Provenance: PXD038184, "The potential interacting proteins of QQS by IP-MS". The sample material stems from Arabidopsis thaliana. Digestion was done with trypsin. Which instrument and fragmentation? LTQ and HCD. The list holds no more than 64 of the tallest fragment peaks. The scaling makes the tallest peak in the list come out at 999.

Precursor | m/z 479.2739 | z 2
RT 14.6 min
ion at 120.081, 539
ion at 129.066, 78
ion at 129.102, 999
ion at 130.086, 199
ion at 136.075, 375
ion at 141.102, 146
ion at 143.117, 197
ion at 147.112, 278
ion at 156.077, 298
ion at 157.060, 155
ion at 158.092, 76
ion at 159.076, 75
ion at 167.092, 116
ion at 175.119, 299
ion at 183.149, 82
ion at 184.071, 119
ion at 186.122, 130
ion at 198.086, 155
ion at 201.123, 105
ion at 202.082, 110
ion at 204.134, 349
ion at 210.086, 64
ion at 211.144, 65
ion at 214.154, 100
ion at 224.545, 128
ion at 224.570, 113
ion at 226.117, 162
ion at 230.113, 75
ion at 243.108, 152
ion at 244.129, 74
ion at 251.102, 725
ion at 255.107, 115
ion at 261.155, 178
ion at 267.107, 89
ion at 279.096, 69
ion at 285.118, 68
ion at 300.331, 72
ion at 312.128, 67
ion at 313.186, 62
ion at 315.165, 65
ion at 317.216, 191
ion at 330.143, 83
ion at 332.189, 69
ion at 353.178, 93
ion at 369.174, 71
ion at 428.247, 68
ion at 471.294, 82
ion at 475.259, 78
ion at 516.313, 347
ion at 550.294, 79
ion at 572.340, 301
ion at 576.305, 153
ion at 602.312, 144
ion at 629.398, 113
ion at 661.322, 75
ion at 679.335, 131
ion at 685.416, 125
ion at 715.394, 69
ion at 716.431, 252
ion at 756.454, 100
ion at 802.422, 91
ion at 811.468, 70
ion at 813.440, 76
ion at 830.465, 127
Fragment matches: 147.112 y1 +K; 204.134 y2 +G; 317.216 y3 +I; 471.294 y5 +GP; 572.340 y6 +T; 685.416 y7 +I; 756.454 y8 +A; 202.082 b2 +[+57.0215]-GS; 129.102 y1-H2O; 130.086 y1-NH3; 186.122 y2-H2O; 184.071 b2-H2O; 255.107 b3-H2O
Proposed sequence: [+57.0215]-GSAITGPIGK
How sure: moderate, 70%